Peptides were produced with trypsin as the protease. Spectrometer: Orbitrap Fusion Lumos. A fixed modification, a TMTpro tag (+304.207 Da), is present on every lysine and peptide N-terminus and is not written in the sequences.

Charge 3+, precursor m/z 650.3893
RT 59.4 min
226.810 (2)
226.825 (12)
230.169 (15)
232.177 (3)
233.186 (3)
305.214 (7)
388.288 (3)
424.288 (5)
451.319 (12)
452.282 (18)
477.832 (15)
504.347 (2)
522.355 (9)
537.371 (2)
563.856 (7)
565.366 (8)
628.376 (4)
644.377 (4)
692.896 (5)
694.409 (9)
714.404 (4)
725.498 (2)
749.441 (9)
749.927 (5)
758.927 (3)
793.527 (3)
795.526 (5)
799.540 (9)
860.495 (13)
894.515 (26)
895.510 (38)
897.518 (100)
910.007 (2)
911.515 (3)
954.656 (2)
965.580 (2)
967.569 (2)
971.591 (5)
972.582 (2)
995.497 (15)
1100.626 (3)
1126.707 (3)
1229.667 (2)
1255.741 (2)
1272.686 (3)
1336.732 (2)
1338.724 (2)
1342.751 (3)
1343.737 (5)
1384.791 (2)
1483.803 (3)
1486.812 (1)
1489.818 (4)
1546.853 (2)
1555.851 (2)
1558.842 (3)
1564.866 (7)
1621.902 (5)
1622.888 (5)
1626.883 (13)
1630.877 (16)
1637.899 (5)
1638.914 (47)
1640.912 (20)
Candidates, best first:
  FLEEGDKAK, probability 99%
Mods: only the fixed ones
Elemental formula: C70[13C]21H148N14[15N]6O25
Monoisotopic mass: 1948.1451 Da
Error: +0.5 ppm
Matched intensity: 26%
Bond coverage: 7 of 8
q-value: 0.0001
Order not shown by the fragments: G5-D6
Peak annotations:
226.810 (2) = ?
226.825 (12) = ?
230.169 (15) = ?
232.177 (3) = ?
233.186 (3) = ?
305.214 (7) = tag ion
388.288 (3) = ?
424.288 (5) = a1
451.319 (12) = y1
452.282 (18) = b1
477.832 (15) = y3^2+
504.347 (2) = y2-H2O
522.355 (9) = y2
537.371 (2) = a2
563.856 (7) = y5^2+
565.366 (8) = b2
628.376 (4) = y6^2+
644.377 (4) = ?
692.896 (5) = y7^2+
694.409 (9) = b3
714.404 (4) = b7^2+
725.498 (2) = ?
749.441 (9) = y8^2+
749.927 (5) = b8^2+
758.927 (3) = ?
793.527 (3) = ?
795.526 (5) = ?
799.540 (9) = ?
860.495 (13) = ?
894.515 (26) = ?
895.510 (38) = ?
897.518 (100) = ?
910.007 (2) = ?
911.515 (3) = ?
954.656 (2) = y3
965.580 (2) = ?
967.569 (2) = ?
971.591 (5) = ?
972.582 (2) = ?
995.497 (15) = b6
1100.626 (3) = ?
1126.707 (3) = y5
1229.667 (2) = ?
1255.741 (2) = y6
1272.686 (3) = ?
1336.732 (2) = ?
1338.724 (2) = ?
1342.751 (3) = ?
1343.737 (5) = ?
1384.791 (2) = y7
1483.803 (3) = ?
1486.812 (1) = ?
1489.818 (4) = ?
1546.853 (2) = ?
1555.851 (2) = ?
1558.842 (3) = ?
1564.866 (7) = ?
1621.902 (5) = ?
1622.888 (5) = ?
1626.883 (13) = ?
1630.877 (16) = ?
1637.899 (5) = ?
1638.914 (47) = ?
1640.912 (20) = ?